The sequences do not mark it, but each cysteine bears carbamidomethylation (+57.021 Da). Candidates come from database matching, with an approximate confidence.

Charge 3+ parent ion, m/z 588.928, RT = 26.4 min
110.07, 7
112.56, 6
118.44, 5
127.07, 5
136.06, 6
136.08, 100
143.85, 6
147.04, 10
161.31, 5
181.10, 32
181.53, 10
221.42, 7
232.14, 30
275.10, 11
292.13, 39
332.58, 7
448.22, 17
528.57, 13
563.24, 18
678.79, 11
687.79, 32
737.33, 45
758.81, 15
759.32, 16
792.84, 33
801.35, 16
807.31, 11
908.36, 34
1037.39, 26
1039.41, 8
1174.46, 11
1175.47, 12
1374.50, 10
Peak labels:
232.14	y2 +GR
448.22	y4 +TD
563.24	y5 +D
807.31	y7 +ED
908.36	y8 +T
1037.39	y9 +E
1174.46	y10 +H
687.79	y12(2+) +SI
737.33	y13(2+) +V
801.35	y14(2+) +Q
292.13	b2 +YQ
678.79	y12-H2O(2+)
792.84	y14-NH3(2+)
275.10	b2-NH3
758.81	b13-NH3(2+)
110.07	Imm-H
136.08	Imm-Y
759.32	b13-NH3(2+) iso1
1175.47	y10 iso1
Sequences that fit:
- YQVSIHETEDDTDGR (99%)
Mods: none
Elemental formula: C72H109N21O31
Intensity explained: 79%
Cleavages seen: 10 of 14
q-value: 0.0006

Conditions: Species sampled: Lepeophtheirus salmonis. Recorded for this sample: material: cement (egg string material); time: adult female; extract: SDS-PAGE gel band at 100 kDa. Proteolysis was carried out with trypsin. The fragmentation method was HCD, and the measurements were made on Orbitrap Eclipse.